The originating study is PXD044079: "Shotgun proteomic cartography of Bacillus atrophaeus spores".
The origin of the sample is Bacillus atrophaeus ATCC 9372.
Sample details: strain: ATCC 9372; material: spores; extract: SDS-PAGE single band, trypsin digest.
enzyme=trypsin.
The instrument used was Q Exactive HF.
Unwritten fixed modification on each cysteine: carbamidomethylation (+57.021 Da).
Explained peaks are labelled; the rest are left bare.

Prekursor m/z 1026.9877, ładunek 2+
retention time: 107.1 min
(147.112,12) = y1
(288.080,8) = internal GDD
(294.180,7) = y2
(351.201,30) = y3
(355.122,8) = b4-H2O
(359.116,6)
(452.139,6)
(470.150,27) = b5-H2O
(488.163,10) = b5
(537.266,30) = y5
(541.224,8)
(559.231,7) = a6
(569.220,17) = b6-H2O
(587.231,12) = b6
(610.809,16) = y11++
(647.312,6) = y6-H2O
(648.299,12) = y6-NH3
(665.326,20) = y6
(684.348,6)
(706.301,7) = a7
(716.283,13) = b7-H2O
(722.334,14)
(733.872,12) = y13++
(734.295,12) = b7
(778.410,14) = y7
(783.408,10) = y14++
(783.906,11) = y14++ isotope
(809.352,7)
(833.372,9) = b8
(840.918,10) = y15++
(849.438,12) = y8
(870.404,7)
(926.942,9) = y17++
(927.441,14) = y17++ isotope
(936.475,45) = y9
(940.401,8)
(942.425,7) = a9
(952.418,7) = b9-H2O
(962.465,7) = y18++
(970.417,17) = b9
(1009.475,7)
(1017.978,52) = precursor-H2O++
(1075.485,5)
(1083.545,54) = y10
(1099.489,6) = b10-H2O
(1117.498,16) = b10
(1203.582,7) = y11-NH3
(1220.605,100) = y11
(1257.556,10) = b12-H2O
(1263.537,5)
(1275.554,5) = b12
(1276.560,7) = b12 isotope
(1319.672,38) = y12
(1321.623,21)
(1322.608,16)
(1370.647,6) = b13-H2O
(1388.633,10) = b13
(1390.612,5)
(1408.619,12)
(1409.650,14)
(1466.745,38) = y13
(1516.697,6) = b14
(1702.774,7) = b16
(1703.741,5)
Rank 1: EAGDDVFVHFSAIQGEGFK [99%]
Calculated mass: 2051.9589 Da
Backbone bonds with an ion: 16 of 18
Source protein: Cold shock protein (BATR1942_09545, A0ABN3ZBJ8)
Protein positions: 21-39
Measured neutral mass: 2051.961 Da